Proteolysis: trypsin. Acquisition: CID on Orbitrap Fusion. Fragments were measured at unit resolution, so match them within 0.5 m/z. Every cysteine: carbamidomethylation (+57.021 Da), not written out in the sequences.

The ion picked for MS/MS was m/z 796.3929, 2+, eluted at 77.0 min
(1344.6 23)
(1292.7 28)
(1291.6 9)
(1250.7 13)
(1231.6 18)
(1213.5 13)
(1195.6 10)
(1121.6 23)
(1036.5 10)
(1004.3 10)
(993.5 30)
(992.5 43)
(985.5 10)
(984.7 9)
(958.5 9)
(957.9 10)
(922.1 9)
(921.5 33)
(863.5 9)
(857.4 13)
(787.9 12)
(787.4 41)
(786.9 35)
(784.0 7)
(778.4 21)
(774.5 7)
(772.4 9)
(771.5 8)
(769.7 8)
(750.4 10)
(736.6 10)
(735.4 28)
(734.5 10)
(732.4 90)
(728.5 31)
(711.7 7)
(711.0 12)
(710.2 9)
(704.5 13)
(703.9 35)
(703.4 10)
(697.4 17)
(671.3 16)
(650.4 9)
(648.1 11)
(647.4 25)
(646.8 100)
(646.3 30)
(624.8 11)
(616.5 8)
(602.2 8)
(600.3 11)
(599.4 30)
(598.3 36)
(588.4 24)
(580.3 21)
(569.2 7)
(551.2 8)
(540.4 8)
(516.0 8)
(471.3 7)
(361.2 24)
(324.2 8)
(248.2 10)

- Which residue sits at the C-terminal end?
  Lysine, i.e. K.

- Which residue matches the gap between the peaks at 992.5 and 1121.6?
  The gap equals 129.1 and corresponds to glutamate (E), which has a residue mass of 129.0.

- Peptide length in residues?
  14 residues in total.

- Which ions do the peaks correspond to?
  248.2 is y2; 361.2 is y3; 588.4 is y5; 735.4 is y6; 921.5 is y8; 992.5 is y9; 1121.6 is y10; 1250.7 is y11; 732.4 is y13^2+; 471.3 is b4; 600.3 is b5; 671.3 is b6; 857.4 is b8; 1231.6 is b11; 1344.6 is b12; 774.5 is y7-H2O; 324.2 is b3-H2O; 1213.5 is b11-H2O; 772.4 is a7; 787.4 is prec-H2O^2+; 736.6 is y6 13C; 993.5 is y9 13C

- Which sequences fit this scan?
  1. ELVEEAEGM[Oxidation]NILTK | 98%

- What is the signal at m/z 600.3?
  The ion b5 accounts for m/z 600.3: the first 5 residues (ELVEE), charge 1+.

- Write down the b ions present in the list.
  b4, b5, b6, b8, b11 and b12.

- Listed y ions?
  y2, y3, y5, y6, y8, y9, y10, y11 and y13.

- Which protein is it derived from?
  Nodulation protein E (AB1Y20_014637, A0AB34IBD7), residues 422 to 435.